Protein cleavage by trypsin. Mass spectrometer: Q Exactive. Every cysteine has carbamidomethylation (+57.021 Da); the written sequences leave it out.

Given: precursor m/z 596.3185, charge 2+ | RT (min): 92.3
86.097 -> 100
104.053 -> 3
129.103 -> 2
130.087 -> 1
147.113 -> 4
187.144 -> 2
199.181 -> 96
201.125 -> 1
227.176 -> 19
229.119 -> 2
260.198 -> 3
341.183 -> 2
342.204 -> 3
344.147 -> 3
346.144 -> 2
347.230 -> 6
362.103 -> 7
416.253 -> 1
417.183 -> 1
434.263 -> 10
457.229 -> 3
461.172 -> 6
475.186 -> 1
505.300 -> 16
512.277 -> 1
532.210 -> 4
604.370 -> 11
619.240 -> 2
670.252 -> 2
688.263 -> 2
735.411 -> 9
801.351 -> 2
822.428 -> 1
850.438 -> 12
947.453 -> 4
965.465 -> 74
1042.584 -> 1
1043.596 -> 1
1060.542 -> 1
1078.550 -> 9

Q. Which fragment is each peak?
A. 147.113 [y1 +K], 260.198 [y2 +L], 347.230 [y3 +S], 434.263 [y4 +S], 505.300 [y5 +A], 604.370 [y6 +V], 735.411 [y7 +M], 850.438 [y8 +D], 965.465 [y9 +D], 1078.550 [y10 +I], 227.176 [b2 +LI], 342.204 [b3 +D], 457.229 [b4 +D], 129.103 [y1-H2O], 130.087 [y1-NH3], 416.253 [y4-H2O], 947.453 [y9-H2O], 1060.542 [y10-H2O], 199.181 [a2], 201.125 [internal SL], 229.119 [internal ID], 344.147 [internal IDD], 346.144 [internal DMV], 362.103 [internal DDM], 417.183 [internal DMVA], 461.172 [internal DDMV], 475.186 [internal IDDM], 86.097 [imm L/I], 104.053 [imm M]

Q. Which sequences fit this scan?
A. LIDDMVASSLK, probability 99%

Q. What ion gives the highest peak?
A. Ion: imm L/I. m/z: 86.097. Corresponds to the immonium ion of leucine or isoleucine.

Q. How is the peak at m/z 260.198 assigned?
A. What appears at m/z 260.198 is y2, namely the last 2 residues (LK), charge 1+.

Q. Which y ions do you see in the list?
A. y1, y2, y3, y4, y5, y6, y7, y8, y9 and y10.

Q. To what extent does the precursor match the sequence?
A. That is an error of +0.6 ppm, since the calculated m/z is 596.3181.